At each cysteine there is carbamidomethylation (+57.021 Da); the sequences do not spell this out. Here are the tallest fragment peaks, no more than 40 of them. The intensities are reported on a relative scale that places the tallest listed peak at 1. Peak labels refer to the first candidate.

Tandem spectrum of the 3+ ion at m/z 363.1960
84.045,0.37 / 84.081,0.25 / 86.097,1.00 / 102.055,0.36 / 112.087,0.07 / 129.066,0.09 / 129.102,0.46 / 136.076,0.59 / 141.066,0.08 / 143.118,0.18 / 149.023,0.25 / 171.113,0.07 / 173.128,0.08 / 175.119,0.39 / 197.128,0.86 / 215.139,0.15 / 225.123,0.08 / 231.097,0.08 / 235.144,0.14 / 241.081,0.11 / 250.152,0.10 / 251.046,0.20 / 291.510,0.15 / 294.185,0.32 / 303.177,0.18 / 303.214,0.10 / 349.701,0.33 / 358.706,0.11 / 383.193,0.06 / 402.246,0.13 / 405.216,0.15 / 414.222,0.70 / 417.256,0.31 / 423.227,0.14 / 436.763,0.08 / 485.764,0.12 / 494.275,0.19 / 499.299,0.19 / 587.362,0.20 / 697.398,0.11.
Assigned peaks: {"y1": 175.119, "y2": 303.214, "y3": 417.256, "y5": 587.362, "y5++": 294.185, "y6++": 358.706, "y7++": 423.227, "y6-H2O++": 349.701, "y7-H2O++": 414.222, "b2-H2O": 225.123, "a1": 102.055, "a2": 215.139, "internal GI-CO": 143.118, "internal GI": 171.113, "E-H2O immonium": 84.045, "K-NH3 immonium": 84.081, "L/I immonium": 86.097, "R-NH3 immonium": 112.087}
Assignment: ELEEGINKR
Certainty: 0.99
Mods: none
Elemental formula: C45H78N14O17
Monoisotopic mass: 1086.5669 Da
Share of listed intensity explained: 54%
Observed mass: 1086.566 Da

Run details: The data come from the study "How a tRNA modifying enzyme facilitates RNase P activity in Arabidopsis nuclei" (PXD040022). Biological source: Nicotiana benthamiana. Recorded for this sample: material: leaves; extract: immunoprecipitation. Protease: trypsin. The spectra were recorded on Q Exactive.